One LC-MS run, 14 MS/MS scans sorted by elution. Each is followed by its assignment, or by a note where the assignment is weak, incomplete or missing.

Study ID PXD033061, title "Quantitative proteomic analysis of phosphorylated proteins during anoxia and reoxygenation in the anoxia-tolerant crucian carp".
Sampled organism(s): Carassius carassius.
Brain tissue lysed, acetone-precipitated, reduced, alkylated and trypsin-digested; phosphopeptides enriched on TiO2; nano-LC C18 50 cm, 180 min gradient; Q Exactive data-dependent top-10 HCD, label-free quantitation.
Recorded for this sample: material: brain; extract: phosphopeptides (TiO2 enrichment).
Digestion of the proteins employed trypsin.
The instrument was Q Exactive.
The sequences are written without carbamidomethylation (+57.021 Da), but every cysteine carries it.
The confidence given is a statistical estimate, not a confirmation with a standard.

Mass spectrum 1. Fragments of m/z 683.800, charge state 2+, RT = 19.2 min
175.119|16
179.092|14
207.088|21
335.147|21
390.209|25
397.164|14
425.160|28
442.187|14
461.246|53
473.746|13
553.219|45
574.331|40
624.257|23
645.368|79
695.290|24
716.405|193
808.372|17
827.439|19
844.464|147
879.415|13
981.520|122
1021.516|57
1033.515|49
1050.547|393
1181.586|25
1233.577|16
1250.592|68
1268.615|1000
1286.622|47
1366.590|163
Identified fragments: 175.119 [y1], 390.209 [y3], 425.160 [b4-H3PO4], 461.246 [y4], 553.219 [b5-H3PO4], 574.331 [y5], 624.257 [b6-H3PO4], 645.368 [y6], 695.290 [b7-H3PO4], 716.405 [y7], 808.372 [b8-H3PO4], 827.439 [y8-NH3], 844.464 [y8], 879.415 [b9-H3PO4], 981.520 [y9], 1050.547 [y10-H3PO4], 1181.586 [y11-H3PO4], 1366.590 [p]
Proposed peptide: SMS(+79.97)HQAAIASQR (low); alternatively S(+79.97)MSHQAAIASQR (low)
Too few site-determining ions to place the modification firmly.

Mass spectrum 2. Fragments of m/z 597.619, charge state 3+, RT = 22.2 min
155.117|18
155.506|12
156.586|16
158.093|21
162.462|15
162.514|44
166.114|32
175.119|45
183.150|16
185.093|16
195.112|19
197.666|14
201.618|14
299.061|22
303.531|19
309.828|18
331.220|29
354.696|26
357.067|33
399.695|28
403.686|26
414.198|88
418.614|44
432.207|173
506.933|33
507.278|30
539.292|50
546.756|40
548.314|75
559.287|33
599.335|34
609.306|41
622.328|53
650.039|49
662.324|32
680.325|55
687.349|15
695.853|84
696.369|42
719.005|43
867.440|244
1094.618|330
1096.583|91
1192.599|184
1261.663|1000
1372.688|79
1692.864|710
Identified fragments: 158.093 [y1-NH3], 166.114 [y2^2+], 175.119 [y1], 185.093 [internal PS], 331.220 [y2], 414.198 [b4-H2O], 432.207 [b4], 539.292 [y10-H3PO4^2+], 680.325 [y12^2+], 695.853 [y13-H3PO4^2+], 867.440 [y8-H3PO4], 1261.663 [y12-H3PO4]
Proposed peptide: SSKEPSPIPS(+79.97)PSADRR (medium); alternatively SSKEPSPIPSPS(+79.97)ADRR (very low)
Too few site-determining ions to place the modification firmly.

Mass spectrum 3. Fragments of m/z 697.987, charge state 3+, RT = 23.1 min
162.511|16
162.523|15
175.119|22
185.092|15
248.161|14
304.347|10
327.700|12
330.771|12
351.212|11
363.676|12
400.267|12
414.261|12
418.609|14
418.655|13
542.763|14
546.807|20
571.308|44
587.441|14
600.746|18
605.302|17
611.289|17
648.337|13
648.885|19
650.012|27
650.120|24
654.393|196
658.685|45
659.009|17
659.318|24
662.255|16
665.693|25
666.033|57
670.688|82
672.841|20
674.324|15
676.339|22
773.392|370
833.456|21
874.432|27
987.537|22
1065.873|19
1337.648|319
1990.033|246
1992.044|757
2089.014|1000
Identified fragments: 175.119 [y1], 185.092 [b2], 600.746 [b11-H2O^2+], 605.302 [y5], 611.289 [b12-H3PO4^2+], 659.318 [y6-NH3], 676.339 [y6], 773.392 [y7], 874.432 [y8], 987.537 [y9]
Proposed peptide: SPPREGS(+79.97)QGELTPANSQTR (low); alternatively S(+79.97)PPREGSQGELTPANSQTR (very low)
Too few site-determining ions to place the modification firmly.

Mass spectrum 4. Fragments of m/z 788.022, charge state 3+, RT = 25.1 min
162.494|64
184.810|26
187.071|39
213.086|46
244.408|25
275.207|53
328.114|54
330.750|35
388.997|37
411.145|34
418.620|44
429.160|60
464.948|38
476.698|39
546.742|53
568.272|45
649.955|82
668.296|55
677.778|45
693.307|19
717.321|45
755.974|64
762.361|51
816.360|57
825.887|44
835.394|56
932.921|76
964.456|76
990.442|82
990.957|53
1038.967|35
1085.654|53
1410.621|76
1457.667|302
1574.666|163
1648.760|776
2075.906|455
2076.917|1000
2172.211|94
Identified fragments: 187.071 [b2], 213.086 [internal PD], 275.207 [y2], 328.114 [internal PDD], 429.160 [internal PDDT], 932.921 [y17^2+], 964.456 [y8], 990.442 [y18^2+], 1038.967 [y19^2+], 1648.760 [y15], 2076.917 [y19]
Proposed peptide: ADVPDDTPAATESQETDQTDKK (fairly high)
Cleavages seen: 7 of 21

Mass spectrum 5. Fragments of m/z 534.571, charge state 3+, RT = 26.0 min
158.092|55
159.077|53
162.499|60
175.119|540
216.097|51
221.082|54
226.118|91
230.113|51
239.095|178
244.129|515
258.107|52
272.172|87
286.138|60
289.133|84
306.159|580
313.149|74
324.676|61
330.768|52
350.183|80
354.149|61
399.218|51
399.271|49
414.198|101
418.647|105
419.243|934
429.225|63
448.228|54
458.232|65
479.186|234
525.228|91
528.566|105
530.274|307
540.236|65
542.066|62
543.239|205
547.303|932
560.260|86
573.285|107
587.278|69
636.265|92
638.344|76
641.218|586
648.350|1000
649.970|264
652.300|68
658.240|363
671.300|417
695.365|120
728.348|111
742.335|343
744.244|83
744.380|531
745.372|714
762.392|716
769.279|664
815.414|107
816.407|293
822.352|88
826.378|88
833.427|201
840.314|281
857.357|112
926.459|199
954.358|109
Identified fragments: 158.092 [y1-NH3], 175.119 [y1], 216.097 [internal NT], 226.118 [b2-H2O], 230.113 [internal TQ], 244.129 [b2], 258.107 [internal EQ], 289.133 [y2-NH3], 306.159 [y2], 313.149 [b3-H3PO4], 324.676 [y5^2+], 414.198 [b4-H3PO4], 419.243 [y3], 528.566 [p-H2O^3+], 530.274 [y4-NH3], 543.239 [b5-H3PO4], 547.303 [y4], 641.218 [b5], 648.350 [y5], 671.300 [b6-H3PO4], 742.335 [b7-H3PO4], 744.380 [y6-H2O], 745.372 [y6-NH3], 762.392 [y6], 769.279 [b6], 815.414 [y7-H2O], 816.407 [y7-NH3], 833.427 [y7], 840.314 [b7], 954.358 [b8]
Proposed peptide: KDS(+79.97)TEQANTQLMR (medium); alternatively KDST(+79.97)EQANTQLMR (very low)
Too few site-determining ions to place the modification firmly.

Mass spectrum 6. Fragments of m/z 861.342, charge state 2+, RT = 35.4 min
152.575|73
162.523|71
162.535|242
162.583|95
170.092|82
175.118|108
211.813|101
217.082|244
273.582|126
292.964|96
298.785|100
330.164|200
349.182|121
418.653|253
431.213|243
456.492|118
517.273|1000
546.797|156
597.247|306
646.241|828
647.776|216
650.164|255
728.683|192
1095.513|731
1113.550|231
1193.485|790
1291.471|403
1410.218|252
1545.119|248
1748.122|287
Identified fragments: 175.118 [y1], 217.082 [b2], 330.164 [b3], 349.182 [y3], 431.213 [b4], 517.273 [y5], 597.247 [y11-H3PO4^2+], 646.241 [y11^2+], 647.776 [y12-H3PO4^2+], 1193.485 [y11-H3PO4], 1291.471 [y11]
Proposed peptide: SEITPS(+79.97)NQST(+79.97)PASSR (very low); alternatively SEITPSNQS(+79.97)T(+79.97)PASSR (very low); alternatively SEITPS(+79.97)NQS(+79.97)TPASSR (very low)
Too few site-determining ions to place the modification firmly.

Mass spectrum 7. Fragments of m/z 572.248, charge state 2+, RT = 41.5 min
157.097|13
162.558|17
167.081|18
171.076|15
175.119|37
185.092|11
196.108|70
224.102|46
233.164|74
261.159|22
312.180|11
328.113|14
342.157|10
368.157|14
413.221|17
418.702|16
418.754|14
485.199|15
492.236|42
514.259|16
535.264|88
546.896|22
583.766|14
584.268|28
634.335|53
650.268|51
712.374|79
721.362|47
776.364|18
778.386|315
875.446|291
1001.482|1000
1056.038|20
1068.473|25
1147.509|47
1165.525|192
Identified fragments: 171.076 [b2-H3PO4], 175.119 [y1], 535.264 [y4], 634.335 [y5], 721.362 [y6], 778.386 [y7], 875.446 [y8]
Proposed peptide: TS(+79.97)PGSVCSLR (fairly high); alternatively T(+79.97)SPGSVCSLR (very low)
Too few site-determining ions to place the modification firmly.
Cleavages seen: 6 of 9

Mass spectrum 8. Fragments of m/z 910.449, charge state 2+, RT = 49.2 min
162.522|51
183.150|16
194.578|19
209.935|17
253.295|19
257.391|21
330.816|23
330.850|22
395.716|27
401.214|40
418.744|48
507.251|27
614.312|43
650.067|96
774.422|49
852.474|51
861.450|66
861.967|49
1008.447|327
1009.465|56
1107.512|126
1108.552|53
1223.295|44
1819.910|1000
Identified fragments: 401.214 [y3], 614.312 [b7], 774.422 [y15-H3PO4^2+], 861.450 [p-H3PO4^2+], 1008.447 [y8], 1107.512 [y9]
Proposed peptide: SSPLSAAVVPQKSS(+79.97)PER (medium); alternatively SSPLSAAVVPQKS(+79.97)SPER (very low)
Too few site-determining ions to place the modification firmly.

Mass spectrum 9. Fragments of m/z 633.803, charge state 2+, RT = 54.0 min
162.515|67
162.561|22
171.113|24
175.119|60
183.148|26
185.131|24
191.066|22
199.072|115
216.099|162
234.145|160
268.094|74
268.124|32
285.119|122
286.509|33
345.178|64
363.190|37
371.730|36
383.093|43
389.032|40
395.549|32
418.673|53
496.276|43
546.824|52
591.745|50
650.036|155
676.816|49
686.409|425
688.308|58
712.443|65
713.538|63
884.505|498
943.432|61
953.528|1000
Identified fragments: 199.072 [b2-NH3], 216.099 [b2], 234.145 [y2], 285.119 [b3-H3PO4], 345.178 [y3-H2O], 363.190 [y3], 383.093 [b3], 686.409 [y6], 884.505 [y8], 953.528 [y9-H3PO4]
Proposed peptide: SQS(+79.97)PTPLLESK (high)
Cleavages seen: 5 of 10

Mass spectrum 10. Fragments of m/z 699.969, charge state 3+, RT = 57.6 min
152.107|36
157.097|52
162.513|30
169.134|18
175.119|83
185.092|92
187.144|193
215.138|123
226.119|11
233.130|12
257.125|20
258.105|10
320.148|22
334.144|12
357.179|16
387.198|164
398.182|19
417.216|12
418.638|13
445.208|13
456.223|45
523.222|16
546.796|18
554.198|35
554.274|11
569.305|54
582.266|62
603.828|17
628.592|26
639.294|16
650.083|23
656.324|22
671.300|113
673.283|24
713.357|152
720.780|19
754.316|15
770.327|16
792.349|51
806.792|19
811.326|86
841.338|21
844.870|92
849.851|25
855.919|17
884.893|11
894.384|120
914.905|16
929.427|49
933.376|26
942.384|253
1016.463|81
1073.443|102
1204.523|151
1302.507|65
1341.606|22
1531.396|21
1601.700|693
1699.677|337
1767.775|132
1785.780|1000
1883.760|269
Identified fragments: 157.097 [internal PS-CO], 175.119 [y1], 185.092 [internal PS], 187.144 [a2], 215.138 [b2], 334.144 [y5^2+], 357.179 [y7-H3PO4^2+], 387.198 [y3], 398.182 [internal PYH], 445.208 [internal PSPY], 456.223 [y4-H3PO4], 554.198 [y4], 569.305 [y5-H3PO4], 582.266 [internal PSPYH], 628.592 [y17^3+], 671.300 [y13-H3PO4^2+], 713.357 [y7-H3PO4], 754.316 [y6], 841.338 [y15-H2O^2+], 844.870 [y16-H3PO4^2+], 929.427 [y9-H3PO4], 933.376 [y17-H2O^2+], 942.384 [y17^2+], 1016.463 [y10-H3PO4], 1204.523 [y12-H3PO4], 1302.507 [y12], 1601.700 [y15-H3PO4], 1699.677 [y15], 1785.780 [y17-H3PO4], 1883.760 [y17]
Proposed peptide: LTPSPYHGMSSEGSLS(+79.97)PDR (high)
Cleavages seen: 8 of 18

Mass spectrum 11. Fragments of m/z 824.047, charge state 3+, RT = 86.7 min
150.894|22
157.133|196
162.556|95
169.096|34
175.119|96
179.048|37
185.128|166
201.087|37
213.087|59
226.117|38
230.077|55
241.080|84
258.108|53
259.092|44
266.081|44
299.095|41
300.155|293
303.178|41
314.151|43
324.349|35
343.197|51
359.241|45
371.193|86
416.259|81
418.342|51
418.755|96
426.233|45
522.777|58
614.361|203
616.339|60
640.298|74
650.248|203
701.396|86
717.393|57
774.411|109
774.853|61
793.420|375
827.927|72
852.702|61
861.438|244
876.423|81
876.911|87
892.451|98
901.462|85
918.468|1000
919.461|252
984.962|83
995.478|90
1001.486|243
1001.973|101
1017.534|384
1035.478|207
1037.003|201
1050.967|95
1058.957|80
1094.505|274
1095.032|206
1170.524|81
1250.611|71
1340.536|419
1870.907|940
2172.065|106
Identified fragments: 157.133 [a2], 175.119 [y1], 185.128 [b2], 201.087 [internal AE], 258.108 [internal ADA], 300.155 [b3], 303.178 [y2], 343.197 [a4], 371.193 [b4], 416.259 [y3], 616.339 [y5], 717.393 [y6], 774.411 [y7], 793.420 [y15^2+], 827.927 [y16-H3PO4^2+], 861.438 [y8], 876.911 [y16^2+], 892.451 [y17-H3PO4^2+], 918.468 [y9], 984.962 [y18^2+], 1001.486 [y19-H3PO4^2+], 1017.534 [y10], 1035.478 [b21-H3PO4^2+], 1037.003 [y20-H3PO4^2+], 1094.505 [y21-H3PO4^2+], 1170.524 [y22-NH3^2+], 1340.536 [b12], 1870.907 [y18-H3PO4]
Proposed peptide: LADAMSES(+79.97)PSRDIVGSGTAELQR (high)
Cleavages seen: 16 of 22

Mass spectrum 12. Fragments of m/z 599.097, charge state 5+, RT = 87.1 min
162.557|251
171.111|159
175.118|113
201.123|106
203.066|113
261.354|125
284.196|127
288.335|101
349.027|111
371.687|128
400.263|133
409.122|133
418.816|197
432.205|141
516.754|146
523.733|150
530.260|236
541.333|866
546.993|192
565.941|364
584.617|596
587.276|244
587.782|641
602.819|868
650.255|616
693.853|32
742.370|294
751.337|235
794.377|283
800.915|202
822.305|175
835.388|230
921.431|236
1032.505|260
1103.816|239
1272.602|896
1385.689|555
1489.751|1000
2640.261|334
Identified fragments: 171.111 [b2], 201.123 [internal TV], 203.066 [internal SD], 284.196 [b3], 541.333 [y5], 587.276 [y10^2+], 602.819 [b12^2+], 693.853 [b14-H2O^2+], 794.377 [y14^2+], 1272.602 [y11], 1385.689 [y12]
Proposed peptide: LGIAVIHGEAQDAESDLVDGRHS(+79.97)PPTVK (fairly high)
Cleavages seen: 8 of 27

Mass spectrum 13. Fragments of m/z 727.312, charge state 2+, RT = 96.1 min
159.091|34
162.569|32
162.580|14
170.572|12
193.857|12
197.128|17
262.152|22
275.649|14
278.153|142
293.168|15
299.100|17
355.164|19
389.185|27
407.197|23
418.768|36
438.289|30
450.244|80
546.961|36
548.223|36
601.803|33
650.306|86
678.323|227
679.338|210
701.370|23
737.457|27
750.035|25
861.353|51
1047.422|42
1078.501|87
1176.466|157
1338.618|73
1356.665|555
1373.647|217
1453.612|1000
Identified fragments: 159.091 [imm W], 197.128 [a2], 278.153 [y2], 389.185 [y3-H2O], 407.197 [y3], 450.244 [b4-H3PO4], 548.223 [b4], 678.323 [p-H3PO4^2+], 861.353 [b7], 1047.422 [b8], 1078.501 [b9-H3PO4], 1176.466 [b9], 1453.612 [p]
Proposed peptide: (-17.03)-QIRS(+79.97)PSEWEMK (fairly high)
Cleavages seen: 4 of 10

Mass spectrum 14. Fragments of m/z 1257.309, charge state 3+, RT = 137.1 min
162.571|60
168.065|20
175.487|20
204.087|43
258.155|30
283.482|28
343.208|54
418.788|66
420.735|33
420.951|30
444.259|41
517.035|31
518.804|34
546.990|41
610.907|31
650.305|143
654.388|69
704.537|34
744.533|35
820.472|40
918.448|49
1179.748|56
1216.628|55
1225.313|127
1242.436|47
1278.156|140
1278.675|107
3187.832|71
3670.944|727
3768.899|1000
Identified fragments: 258.155 [b2], 343.208 [y3], 444.259 [y4], 654.388 [y6], 820.472 [y8-H3PO4], 918.448 [y8], 1278.156 [b23^2+]
Proposed peptide: TRPVLVESVVVLEEEDETTKATEPSLPS(+79.97)PLTPAR (low)